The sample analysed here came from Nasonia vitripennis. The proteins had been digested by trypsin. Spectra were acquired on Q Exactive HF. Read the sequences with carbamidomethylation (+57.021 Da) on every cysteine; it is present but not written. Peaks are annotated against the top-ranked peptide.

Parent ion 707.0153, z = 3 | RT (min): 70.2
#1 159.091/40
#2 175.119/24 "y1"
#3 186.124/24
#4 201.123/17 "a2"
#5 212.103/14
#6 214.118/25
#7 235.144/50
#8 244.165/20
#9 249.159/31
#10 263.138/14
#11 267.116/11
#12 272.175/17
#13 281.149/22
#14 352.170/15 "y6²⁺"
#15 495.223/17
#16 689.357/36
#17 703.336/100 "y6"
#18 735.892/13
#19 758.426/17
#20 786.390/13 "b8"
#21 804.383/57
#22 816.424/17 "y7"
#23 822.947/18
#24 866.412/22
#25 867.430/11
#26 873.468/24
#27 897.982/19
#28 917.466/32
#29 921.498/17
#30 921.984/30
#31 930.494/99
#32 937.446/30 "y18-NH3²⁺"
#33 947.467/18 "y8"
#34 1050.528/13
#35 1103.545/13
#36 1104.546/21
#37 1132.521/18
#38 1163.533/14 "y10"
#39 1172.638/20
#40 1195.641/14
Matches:
1) EVTGASIQVASEMLPNSTER (90%)
Precursor error: -1.1 ppm | Backbone bonds with an ion: 6 of 19 | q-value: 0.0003 | Neutral mass: 2118.024 Da | Order not fixed by the main ion series: E1-Q8, V9-A10, S11-E12, P15-E19